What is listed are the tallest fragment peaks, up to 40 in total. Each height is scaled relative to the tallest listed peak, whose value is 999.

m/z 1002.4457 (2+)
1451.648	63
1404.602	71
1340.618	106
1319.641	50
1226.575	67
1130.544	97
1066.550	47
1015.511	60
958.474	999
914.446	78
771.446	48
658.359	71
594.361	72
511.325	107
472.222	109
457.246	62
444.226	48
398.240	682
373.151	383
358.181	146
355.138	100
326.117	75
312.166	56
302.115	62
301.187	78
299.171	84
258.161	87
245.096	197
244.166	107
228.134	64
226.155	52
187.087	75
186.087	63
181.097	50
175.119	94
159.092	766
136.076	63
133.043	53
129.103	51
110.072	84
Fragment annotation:
- y1-H2O+, 129.103
- Imm-C(cam), 133.043
- Imm-W, 159.092
- y2-H2O+, 226.155
- int(VQ), 228.134
- y2+, 244.166
- y3+, 301.187
- int(DW), 302.115
- b3-H2O+, 355.138
- int(M[+15.9949]LP), 358.181
- b3+, 373.151
- y4+, 398.240
- a4+, 444.226
- b4+, 472.222
- y5+, 511.325
- y6-CH4SO+, 594.361
- y6+, 658.359
- y7+, 771.446
- y9+, 1015.511
- y10+, 1130.544
- y11-CH4SO+, 1226.575
- y12-CH4SO+, 1340.618
- y12+, 1404.602
Proposed peptide: ADWVQNC[+57.0215]DDEIM[+15.9949]LPGPK [0.99]
Chemical formula: C85H130N22O30S2 | Precursor error: +0.2 ppm | Intensity explained: 60% | Bond coverage: 11 of 16 | Taxon: Spodoptera frugiperda | Observed mass: 2002.877 Da

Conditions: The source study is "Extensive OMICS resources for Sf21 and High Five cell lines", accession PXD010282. Species listed for the study: Spodoptera frugiperda and Trichoplusia ni. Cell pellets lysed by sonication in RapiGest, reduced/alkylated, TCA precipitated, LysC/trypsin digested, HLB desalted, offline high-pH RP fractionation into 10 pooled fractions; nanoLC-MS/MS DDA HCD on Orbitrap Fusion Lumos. Recorded for this sample: strain: Sf21; material: cells; extract: tryptic peptides, high pH reversed-phase prefractionated; method: MaxQuant Andromeda peak list, HCD FTMS. Proteolytic enzyme: trypsin. The software merged each recognised isotope cluster into one peak at charge 1.